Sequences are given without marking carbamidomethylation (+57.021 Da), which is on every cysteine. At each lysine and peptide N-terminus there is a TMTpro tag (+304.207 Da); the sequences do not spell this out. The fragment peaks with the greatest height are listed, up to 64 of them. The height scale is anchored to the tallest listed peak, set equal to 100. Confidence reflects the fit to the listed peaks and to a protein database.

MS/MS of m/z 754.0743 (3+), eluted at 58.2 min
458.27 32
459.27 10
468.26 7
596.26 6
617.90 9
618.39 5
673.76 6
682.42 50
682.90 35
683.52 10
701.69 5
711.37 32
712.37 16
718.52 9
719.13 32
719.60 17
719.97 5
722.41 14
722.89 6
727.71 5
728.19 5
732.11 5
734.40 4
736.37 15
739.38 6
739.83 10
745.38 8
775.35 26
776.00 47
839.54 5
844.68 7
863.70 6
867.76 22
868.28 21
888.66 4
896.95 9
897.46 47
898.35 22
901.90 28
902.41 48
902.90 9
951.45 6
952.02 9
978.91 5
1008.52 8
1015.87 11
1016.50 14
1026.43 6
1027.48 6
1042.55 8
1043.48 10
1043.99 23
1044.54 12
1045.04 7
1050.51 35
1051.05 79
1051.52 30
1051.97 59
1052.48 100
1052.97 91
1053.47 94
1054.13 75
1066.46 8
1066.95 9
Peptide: YGADADEQTKDVLAR (confidence 0.99)
Modified residues: only the fixed ones
Formula: C85[13C]14H160N22[15N]4O33
Error: +0.8 ppm
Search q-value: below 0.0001
Protein: Pup ligase PafA-like protein (KY5_1449c, A0A291Q4P5)
Residues: 329-343
Taxon: Streptomyces formicae
Observed mass: 2259.201 Da
Identified fragments:
y4: 458.27
y8²⁺: 617.90
y9²⁺: 682.42
y10²⁺: 739.83
y11²⁺: 775.35
y13²⁺: 868.28
y14²⁺: 896.95
b1: 468.26
b3: 596.26
b4: 711.37
b7: 1026.43
b10²⁺: 844.68
b11²⁺: 902.41
b12²⁺: 951.45
b14²⁺: 1043.99
y4 iso1: 459.27
b4 iso1: 712.37

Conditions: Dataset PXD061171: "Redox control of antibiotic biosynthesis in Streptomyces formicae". This sample is of Streptomyces formicae origin. Protease used: trypsin. The instrument in this experiment was Orbitrap Eclipse; ions were fragmented by CID. The fragment scans are low resolution (about ±0.5 m/z).